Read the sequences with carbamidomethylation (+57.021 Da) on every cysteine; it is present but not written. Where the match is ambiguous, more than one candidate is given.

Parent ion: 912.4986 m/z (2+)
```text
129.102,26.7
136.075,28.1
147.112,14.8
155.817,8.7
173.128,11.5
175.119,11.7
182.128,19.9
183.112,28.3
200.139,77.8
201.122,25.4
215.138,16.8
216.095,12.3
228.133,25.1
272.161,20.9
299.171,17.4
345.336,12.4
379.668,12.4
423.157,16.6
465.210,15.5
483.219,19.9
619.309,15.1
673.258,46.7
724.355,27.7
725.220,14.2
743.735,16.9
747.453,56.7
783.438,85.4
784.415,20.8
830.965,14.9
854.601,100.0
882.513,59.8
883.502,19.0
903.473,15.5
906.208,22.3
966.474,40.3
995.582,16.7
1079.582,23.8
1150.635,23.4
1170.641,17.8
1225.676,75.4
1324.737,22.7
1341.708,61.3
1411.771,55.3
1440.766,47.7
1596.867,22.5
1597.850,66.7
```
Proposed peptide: QVANSVTEIVHSAEVIK (0.99)
Bonds covered: 9 of 16 | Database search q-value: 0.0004 | Organism: Mytilus edulis | Neutral mass: 1822.983 Da | Order not fixed by the main ion series: Q1-V2, T7-E8, H11-I16
Fragment matches:
```text
129.102,26.7 y1-18
136.075,28.1 unassigned
147.112,14.8 y1
155.817,8.7 unassigned
173.128,11.5 unassigned
175.119,11.7 unassigned
182.128,19.9 unassigned
183.112,28.3 unassigned
200.139,77.8 a2
201.122,25.4 unassigned
215.138,16.8 unassigned
216.095,12.3 unassigned
228.133,25.1 b2
272.161,20.9 unassigned
299.171,17.4 b3
345.336,12.4 unassigned
379.668,12.4 unassigned
423.157,16.6 unassigned
465.210,15.5 unassigned
483.219,19.9 b5-17
619.309,15.1 unassigned
673.258,46.7 unassigned
724.355,27.7 b14-18(2+)
725.220,14.2 unassigned
743.735,16.9 unassigned
747.453,56.7 unassigned
783.438,85.4 y7
784.415,20.8 unassigned
830.965,14.9 unassigned
854.601,100.0 unassigned
882.513,59.8 y8
883.502,19.0 unassigned
903.473,15.5 unassigned
906.208,22.3 unassigned
966.474,40.3 unassigned
995.582,16.7 y9
1079.582,23.8 unassigned
1150.635,23.4 unassigned
1170.641,17.8 unassigned
1225.676,75.4 y11
1324.737,22.7 y12
1341.708,61.3 unassigned
1411.771,55.3 y13
1440.766,47.7 unassigned
1596.867,22.5 y15
1597.850,66.7 unassigned
```

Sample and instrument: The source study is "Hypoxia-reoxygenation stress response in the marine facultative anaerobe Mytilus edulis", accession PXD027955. This sample is of Mytilus edulis origin. Recorded for this sample: material: digestive gland mitochondria; extract: phosphoprotein enrichment; treatment: normoxic control. Digested with trypsin. The measurements were made on Q Exactive.